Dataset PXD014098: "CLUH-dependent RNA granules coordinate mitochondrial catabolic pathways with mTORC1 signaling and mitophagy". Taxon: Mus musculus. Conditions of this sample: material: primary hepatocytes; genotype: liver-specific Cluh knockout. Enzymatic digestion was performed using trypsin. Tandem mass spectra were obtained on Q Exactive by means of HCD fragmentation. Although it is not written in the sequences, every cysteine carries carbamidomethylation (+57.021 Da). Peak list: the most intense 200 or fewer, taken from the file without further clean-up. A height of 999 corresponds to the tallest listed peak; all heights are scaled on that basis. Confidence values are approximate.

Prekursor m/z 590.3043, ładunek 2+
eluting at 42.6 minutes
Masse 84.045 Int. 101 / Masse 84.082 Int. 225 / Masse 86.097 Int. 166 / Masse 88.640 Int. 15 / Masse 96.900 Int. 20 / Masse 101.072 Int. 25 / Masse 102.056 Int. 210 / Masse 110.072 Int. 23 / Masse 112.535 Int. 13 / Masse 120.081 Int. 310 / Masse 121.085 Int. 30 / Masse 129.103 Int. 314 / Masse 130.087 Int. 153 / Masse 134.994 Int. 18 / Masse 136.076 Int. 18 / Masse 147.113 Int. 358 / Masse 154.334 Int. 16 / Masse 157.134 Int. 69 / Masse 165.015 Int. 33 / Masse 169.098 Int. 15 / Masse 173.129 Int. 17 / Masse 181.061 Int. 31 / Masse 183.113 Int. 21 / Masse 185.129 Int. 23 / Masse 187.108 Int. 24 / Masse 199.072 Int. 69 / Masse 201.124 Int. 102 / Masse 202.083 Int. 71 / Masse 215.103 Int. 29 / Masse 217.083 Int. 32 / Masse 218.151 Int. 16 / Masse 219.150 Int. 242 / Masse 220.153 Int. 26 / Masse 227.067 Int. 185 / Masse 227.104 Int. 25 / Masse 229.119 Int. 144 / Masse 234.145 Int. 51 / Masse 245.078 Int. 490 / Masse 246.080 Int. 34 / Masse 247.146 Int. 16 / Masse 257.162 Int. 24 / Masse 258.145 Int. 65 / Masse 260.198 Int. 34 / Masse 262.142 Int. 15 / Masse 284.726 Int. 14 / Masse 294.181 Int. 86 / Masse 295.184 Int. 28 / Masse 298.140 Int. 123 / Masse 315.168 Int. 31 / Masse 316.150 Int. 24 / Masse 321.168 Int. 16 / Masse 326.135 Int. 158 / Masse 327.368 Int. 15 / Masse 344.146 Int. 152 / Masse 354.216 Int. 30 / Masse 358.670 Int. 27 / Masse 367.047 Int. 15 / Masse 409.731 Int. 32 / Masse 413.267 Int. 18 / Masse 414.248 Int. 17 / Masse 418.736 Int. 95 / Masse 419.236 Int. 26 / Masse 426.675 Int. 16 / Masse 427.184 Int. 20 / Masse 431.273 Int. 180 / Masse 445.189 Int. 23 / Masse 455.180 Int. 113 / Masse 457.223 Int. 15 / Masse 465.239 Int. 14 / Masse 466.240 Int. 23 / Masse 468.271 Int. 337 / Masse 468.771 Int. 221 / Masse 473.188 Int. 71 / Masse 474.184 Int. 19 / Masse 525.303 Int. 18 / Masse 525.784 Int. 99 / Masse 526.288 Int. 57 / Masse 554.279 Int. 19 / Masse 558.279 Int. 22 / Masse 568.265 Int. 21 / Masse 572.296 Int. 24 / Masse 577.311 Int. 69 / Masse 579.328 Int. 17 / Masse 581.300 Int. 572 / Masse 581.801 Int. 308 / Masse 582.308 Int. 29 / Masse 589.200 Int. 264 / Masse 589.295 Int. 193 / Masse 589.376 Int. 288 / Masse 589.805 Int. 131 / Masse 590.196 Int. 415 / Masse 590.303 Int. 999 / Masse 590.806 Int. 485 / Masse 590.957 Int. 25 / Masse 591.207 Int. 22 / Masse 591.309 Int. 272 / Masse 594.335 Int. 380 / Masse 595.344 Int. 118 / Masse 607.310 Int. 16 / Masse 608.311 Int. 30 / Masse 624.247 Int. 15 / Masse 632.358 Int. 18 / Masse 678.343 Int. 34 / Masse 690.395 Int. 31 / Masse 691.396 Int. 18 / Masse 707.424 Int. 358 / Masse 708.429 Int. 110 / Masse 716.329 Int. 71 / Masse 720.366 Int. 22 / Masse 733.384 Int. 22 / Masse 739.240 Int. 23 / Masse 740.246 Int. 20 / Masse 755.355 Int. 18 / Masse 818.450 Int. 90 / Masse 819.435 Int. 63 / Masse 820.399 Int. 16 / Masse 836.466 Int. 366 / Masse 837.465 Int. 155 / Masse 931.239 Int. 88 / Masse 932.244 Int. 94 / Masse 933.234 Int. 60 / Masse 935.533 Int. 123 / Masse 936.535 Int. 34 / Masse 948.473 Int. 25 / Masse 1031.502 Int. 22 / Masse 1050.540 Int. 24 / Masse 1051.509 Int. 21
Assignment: EDVELYRQK (confidence 0.99)
Formula: C51H82N14O18 | Theoretical neutral mass: 1178.5932 Da | Bond coverage: 7 of 8 | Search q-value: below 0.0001 | Source protein: Apolipoprotein A-I (Apoa1, Q00623) | Residues: 133-141 | Protein's organism: Mus musculus | Residues the ladder does not order: R7-Q8
Fragment assignments: p 2+ at 590.30 | p-H2O 2+ at 581.30 | b2 at 245.08 | p 2+ isotope at 590.81 | y4 at 594.34 | y6 at 836.47 | y1 at 147.11 | y5 at 707.42 | y7 2+ at 468.27 | y1-H2O at 129.10 | p-H2O 2+ isotope at 581.80 | p 2+ 2nd isotope at 591.31 | imm K-NH3 at 84.08 | y7 2+ isotope at 468.77 | a1 at 102.06 | b2-H2O at 227.07 | y3 at 431.27 | imm L/I at 86.10 | b3-H2O at 326.14 | y6 isotope at 837.47 | y1-NH3 at 130.09 | b3 at 344.15 | int VE at 229.12 | y7 at 935.53 | y4 isotope at 595.34 | b4-H2O at 455.18 | y5 isotope at 708.43 | int VE-CO at 201.12 | imm E-H2O at 84.05 | y8 2+ at 525.78 | y6 2+ at 418.74 | y6-H2O at 818.45 | b4 at 473.19 | y4-NH3 at 577.31 | y2-NH3 at 258.15 | y6-NH3 at 819.44 | y8 2+ isotope at 526.29 | b2 isotope at 246.08 | y7 isotope at 936.54 | y6-H2O 2+ at 409.73 | a2 at 217.08 | y5-NH3 at 690.40 | y5 2+ at 354.22 | p-H2O 2+ 2nd isotope at 582.31 | int DV at 215.10 | y6 2+ isotope at 419.24 | imm Q at 101.07 | int DV-CO at 187.11 | a3 at 316.15 | y2-H2O at 257.16 | b5-H2O at 568.27 | imm Y at 136.08 | y5-NH3 isotope at 691.40 | y3-NH3 at 414.25